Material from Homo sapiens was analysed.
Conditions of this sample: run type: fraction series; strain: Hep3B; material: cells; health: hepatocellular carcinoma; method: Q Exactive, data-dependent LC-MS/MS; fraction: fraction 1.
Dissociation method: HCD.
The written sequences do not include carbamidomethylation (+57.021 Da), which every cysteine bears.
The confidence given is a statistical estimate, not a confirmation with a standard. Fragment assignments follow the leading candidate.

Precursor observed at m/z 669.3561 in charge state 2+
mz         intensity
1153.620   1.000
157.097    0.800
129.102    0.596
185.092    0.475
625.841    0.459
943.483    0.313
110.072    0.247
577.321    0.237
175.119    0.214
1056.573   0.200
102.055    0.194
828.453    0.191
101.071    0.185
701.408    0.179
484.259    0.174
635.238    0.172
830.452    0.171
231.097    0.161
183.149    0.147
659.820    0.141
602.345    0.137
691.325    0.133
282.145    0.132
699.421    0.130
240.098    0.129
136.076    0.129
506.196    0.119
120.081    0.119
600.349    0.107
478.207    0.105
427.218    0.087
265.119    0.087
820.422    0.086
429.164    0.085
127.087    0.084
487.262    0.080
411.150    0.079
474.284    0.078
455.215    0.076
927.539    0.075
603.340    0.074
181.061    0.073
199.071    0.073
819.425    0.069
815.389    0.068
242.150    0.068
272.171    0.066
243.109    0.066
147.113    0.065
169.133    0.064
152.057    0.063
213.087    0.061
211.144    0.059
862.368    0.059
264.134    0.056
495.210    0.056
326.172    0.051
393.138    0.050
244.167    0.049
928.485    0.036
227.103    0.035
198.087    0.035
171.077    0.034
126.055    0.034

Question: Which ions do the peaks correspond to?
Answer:
ion	m/z
y10	1153.620
a2	157.097
b2	185.092
y11^2	625.841
y8	943.483
y10^2	577.321
y1	175.119
y9	1056.573
imm(E)	102.055
y7	828.453
internal-PI-28	183.149
b3	282.145
y6	699.421
y5	600.349
y4	487.262
internal-PIDE	455.215
y2	272.171
internal-PI	211.144
b3-18	264.134
internal-PID	326.172

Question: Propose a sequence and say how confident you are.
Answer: SPPIDEVINTPR
Match confidence: 0.99

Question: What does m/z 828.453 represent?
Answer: Ion y7 is the peak at m/z 828.453: the last 7 residues (EVINTPR), charge 1+.

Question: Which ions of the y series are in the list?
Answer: y1, y2, y4, y5, y6, y7, y8, y9, y10 and y11.